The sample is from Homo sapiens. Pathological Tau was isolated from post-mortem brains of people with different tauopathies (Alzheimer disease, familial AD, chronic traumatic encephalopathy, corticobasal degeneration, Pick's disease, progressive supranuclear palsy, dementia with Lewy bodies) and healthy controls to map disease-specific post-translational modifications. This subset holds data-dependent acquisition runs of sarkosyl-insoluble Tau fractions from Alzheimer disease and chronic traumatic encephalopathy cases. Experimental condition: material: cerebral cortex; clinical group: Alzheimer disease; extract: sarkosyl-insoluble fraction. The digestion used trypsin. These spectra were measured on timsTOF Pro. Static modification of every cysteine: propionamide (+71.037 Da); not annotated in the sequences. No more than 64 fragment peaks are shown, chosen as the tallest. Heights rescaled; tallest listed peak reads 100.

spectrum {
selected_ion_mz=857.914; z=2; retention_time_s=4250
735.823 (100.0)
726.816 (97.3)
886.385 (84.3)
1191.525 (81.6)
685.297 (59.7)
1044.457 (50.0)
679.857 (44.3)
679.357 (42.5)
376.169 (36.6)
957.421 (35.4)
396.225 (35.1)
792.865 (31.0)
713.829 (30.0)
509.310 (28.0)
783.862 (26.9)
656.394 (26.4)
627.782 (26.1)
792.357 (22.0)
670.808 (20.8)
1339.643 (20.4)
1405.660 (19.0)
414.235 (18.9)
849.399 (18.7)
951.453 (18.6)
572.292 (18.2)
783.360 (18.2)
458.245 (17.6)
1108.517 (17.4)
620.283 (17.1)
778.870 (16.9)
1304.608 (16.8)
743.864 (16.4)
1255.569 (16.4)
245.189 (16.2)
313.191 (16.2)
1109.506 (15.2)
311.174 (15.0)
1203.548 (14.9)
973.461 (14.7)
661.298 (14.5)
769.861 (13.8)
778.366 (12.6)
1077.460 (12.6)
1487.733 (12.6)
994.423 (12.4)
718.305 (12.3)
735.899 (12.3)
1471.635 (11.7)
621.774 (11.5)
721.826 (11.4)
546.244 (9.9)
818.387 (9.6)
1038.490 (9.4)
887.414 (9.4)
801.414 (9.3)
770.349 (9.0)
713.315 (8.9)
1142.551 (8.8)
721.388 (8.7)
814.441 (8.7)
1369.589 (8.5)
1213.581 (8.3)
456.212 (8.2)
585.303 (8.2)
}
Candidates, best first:
  MPFPVNHGASSEDTLL (confidence 99%)
PTMs: none; Calculated monoisotopic mass: 1713.8032 Da; Intensity explained: 39%; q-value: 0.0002; Source protein: Ubiquitin carboxyl-terminal hydrolase isozyme L1 (UCHL1, P09936); Location: 179-194; Order not fixed by the main ion series: M1-P2, P4-V5, N6-A9, S11-E12
Annotation:
- 735.823: b14++
- 726.816: b14-H2O++
- 685.297: b13++
- 376.169: b3
- 792.865: b15++ isotope
- 783.862: b15-H2O++ isotope
- 627.782: b12++
- 792.357: b15++
- 1339.643: y13
- 849.399: prec-NH3++
- 951.453: b9
- 572.292: b5
- 783.360: b15-H2O++
- 458.245: internal FPVN
- 743.864: y14++
- 245.189: y2
- 311.174: internal PVN
- 1038.490: b10
- 1369.589: b13